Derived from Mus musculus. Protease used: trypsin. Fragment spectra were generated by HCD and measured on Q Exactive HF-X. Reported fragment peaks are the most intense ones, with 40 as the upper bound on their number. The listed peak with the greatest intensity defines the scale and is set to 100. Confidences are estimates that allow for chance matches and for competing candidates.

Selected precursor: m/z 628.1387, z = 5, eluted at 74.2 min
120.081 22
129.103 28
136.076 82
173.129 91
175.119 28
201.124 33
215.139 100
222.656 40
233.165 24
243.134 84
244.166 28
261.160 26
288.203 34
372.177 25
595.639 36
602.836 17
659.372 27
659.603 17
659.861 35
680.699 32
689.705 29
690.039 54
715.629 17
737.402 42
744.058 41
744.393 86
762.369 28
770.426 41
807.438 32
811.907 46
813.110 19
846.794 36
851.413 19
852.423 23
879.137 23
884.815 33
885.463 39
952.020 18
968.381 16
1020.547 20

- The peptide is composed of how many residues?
  It contains 27 residues.

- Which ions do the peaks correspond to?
  y1	175.119
y3²⁺	222.656
y10²⁺	602.836
y11²⁺	659.372
y16²⁺	952.020
y17²⁺	1020.547
y17³⁺	680.699
y19³⁺	737.402
y20³⁺	770.426
y21³⁺	813.110
y22³⁺	846.794
y23³⁺	884.815
b2	243.134
b3	372.177
a2	215.139

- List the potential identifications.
  IEELNTQVAVHSEQIQISKTEVTDLRR (prob. 99%)

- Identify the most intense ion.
  The ion a2 gives the peak at m/z 215.139; it corresponds to the first 2 residues (IE), charge 1+, minus CO.

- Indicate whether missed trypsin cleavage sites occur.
  Number missed: 2, directly after K19 and R26.